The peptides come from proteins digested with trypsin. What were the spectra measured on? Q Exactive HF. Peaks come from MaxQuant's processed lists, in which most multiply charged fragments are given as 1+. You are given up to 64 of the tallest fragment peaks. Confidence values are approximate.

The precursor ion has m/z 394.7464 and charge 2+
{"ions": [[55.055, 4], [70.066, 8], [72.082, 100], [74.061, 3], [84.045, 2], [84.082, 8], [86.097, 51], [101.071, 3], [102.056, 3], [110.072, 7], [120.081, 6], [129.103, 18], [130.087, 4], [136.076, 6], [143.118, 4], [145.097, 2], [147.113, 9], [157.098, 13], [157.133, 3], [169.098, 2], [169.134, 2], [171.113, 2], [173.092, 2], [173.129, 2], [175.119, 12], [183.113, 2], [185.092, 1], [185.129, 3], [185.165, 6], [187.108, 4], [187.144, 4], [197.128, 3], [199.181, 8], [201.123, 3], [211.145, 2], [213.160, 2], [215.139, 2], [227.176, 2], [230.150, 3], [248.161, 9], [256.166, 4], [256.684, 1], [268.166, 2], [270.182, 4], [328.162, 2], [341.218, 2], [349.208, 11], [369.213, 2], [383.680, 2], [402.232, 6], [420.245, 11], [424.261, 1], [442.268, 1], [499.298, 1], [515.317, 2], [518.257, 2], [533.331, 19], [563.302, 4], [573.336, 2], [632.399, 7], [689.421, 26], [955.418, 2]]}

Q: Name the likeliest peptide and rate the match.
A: VGVLATTK
Confidence in the match: near certain, 99%

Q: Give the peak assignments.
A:
147.113 → y1
248.161 → y2
349.208 → y3
420.245 → y4
533.331 → y5
632.399 → y6
689.421 → y7
157.098 → b2
256.166 → b3
130.087 → y1-NH3
230.150 → y2-H2O
402.232 → y4-H2O
515.317 → y5-H2O
129.103 → a2
145.097 → internal AT-CO
157.133 → internal LA-CO
173.092 → internal AT
185.129 → internal LA
185.165 → internal VL-CO
213.160 → internal VL
270.182 → internal GVL
341.218 → internal GVLA
72.082 → imm V
74.061 → imm T
84.082 → imm K-NH3
86.097 → imm L/I

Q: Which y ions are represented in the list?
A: y1, y2, y3, y4, y5, y6 and y7.

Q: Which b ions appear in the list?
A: b2 and b3.